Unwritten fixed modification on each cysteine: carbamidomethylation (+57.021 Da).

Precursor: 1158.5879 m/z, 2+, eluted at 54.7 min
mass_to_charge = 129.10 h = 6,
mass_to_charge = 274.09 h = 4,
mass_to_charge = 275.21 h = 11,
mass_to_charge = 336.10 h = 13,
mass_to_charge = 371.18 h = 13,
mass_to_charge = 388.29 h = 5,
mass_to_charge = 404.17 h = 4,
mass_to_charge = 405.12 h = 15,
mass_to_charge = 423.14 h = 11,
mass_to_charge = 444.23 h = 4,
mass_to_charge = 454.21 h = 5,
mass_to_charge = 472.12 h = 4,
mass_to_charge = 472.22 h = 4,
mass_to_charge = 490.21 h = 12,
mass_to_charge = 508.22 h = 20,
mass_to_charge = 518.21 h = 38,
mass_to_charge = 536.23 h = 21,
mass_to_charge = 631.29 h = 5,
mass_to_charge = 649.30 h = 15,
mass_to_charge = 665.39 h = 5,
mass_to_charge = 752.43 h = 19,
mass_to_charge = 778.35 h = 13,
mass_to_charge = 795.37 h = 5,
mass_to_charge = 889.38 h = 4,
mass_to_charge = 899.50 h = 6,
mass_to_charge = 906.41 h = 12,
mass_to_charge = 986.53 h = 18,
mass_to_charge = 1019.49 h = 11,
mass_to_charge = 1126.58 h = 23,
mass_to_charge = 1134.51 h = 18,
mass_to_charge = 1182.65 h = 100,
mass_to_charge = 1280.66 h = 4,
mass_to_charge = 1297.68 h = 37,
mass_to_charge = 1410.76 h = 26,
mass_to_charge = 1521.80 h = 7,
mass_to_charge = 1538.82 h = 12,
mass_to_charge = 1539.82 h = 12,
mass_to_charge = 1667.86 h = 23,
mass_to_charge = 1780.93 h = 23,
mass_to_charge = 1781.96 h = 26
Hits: {"M(ox)GMSIIEQLDPVSFSNYLKK": "leaning, 65%", "MGM(ox)SIIEQLDPVSFSNYLKK": "doubtful, 35%"}
The site of the modification is ambiguous.
Protein's organism: Homo sapiens
Fragment matches, assuming the first: {"275.21": "y2", "388.29": "y3", "665.39": "y5", "752.43": "y6", "899.50": "y7", "986.53": "y8", "1182.65": "y10", "1297.68": "y11", "1410.76": "y12", "1538.82": "y13", "1667.86": "y14", "1780.93": "y15", "336.10": "b3", "423.14": "b4", "536.23": "b5", "649.30": "b6", "778.35": "b7", "906.41": "b8", "1019.49": "b9", "1134.51": "b10", "129.10": "y1-H2O", "1280.66": "y11-NH3", "1521.80": "y13-NH3", "405.12": "b4-H2O", "472.22": "b5-CH4SO", "518.21": "b5-H2O", "631.29": "b6-H2O", "889.38": "b8-NH3", "508.22": "a5", "1126.58": "parent-CH4SO(2+)", "1539.82": "y13 M+1"}

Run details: The sample under study is from Homo sapiens. Peptides were generated by digestion with trypsin. The technique used to fragment the peptides was HCD.